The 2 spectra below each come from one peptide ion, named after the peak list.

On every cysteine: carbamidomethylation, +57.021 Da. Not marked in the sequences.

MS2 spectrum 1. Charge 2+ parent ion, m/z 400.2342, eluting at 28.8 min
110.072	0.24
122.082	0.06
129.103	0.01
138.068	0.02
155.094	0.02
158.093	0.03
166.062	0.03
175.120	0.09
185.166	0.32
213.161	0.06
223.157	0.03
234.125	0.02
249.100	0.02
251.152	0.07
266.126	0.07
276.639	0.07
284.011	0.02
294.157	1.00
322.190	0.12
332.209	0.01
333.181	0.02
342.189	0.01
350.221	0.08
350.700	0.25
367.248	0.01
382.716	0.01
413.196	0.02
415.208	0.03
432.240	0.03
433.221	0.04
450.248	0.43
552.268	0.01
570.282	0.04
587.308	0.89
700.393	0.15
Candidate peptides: {"VLHQFR": "very strong"}
Chemical formula: C37H58N12O8 | Theoretical neutral mass: 798.4501 Da | Matched intensity: 92%
Peak assignments: y4^2 = 294.157, y4 = 587.308, y3 = 450.248, a2 = 185.166, y5^2 = 350.700, imm. H = 110.072, y5 = 700.393, y2 = 322.190, y1 = 175.120, b3 = 350.221, int HQ = 266.126, int LH = 251.152, b2 = 213.161, y4-17 = 570.282, y3-17 = 433.221, y1-17 = 158.093, int LH-28 = 223.157, y3-18 = 432.240, int HQF = 413.196, y5-17^2 = 342.189, b3-18 = 332.209

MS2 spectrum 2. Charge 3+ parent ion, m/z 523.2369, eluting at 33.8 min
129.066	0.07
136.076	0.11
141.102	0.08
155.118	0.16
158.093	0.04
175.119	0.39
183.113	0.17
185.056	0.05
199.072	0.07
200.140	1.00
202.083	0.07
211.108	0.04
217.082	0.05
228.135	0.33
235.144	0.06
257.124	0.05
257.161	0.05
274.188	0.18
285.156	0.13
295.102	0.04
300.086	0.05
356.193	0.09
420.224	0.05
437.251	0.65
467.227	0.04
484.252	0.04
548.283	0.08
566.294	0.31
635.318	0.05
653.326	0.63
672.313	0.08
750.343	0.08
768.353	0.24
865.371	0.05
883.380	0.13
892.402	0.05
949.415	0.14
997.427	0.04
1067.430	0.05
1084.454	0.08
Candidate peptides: {"NIGAQSNDDSEYVR": "very strong"}
Chemical formula: C63H98N20O27 | Theoretical neutral mass: 1566.6910 Da | Matched intensity: 86%
Peak assignments: a2 = 200.140, y3 = 437.251, y5 = 653.326, y1 = 175.119, b2 = 228.135, y4 = 566.294, y6 = 768.353, y2 = 274.188, b3 = 285.156, y7 = 883.380, imm. Y = 136.076, b4 = 356.193, y4-18 = 548.283, y6-18 = 750.343, y9 = 1084.454, int SE-18 = 199.072, int SN = 202.083, int GA = 129.066, y3-17 = 420.224, y5-18 = 635.318, a3 = 257.161, int SE = 217.082, y7-18 = 865.371, int GAQ = 257.124, y9-17 = 1067.430, b2-17 = 211.108, y1-17 = 158.093, b5 = 484.252, y8 = 997.427, b5-17 = 467.227

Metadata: Taxon: Homo sapiens. Protease used: trypsin. Tandem mass spectra were obtained by HCD.